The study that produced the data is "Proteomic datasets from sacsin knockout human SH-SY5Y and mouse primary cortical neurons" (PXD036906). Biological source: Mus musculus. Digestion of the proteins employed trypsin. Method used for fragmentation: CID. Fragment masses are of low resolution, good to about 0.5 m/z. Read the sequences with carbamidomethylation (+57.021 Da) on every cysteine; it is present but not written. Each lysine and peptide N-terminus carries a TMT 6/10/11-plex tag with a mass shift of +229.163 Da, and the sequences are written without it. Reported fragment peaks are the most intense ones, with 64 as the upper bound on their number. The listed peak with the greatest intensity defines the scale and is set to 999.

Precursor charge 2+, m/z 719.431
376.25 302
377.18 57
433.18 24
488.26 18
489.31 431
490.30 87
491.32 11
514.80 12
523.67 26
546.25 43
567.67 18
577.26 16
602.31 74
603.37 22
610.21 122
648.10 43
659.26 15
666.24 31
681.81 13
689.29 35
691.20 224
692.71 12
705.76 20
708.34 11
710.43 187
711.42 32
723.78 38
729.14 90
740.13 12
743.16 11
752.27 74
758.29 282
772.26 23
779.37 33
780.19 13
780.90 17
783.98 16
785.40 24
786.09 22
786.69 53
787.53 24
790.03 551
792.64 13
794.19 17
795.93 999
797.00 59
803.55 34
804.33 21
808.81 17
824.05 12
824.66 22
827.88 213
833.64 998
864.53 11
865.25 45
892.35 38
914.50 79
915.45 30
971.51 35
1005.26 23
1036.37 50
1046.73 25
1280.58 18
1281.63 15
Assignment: FCELLIGK
Probability: 90%
Modifications: only the fixed ones | Theoretical neutral mass: 1436.8467 Da | Explained intensity: 12% | Bond coverage: 5 of 7 | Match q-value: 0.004 | Protein match: Ankyrin repeat domain-containing protein 17 (Ankrd17, Q99NH0) | Protein positions: 1331-1338 | Species: Mus musculus | Residues the ladder does not order: F1-E3
Fragment matches: 376.25 is y1 | 433.18 is y2 | 546.25 is y3 | 648.10 is b3-H2O | 666.24 is b3 | 710.43 is precursor-H2O++ | 779.37 is b4 | 780.19 is b4 isotope | 892.35 is b5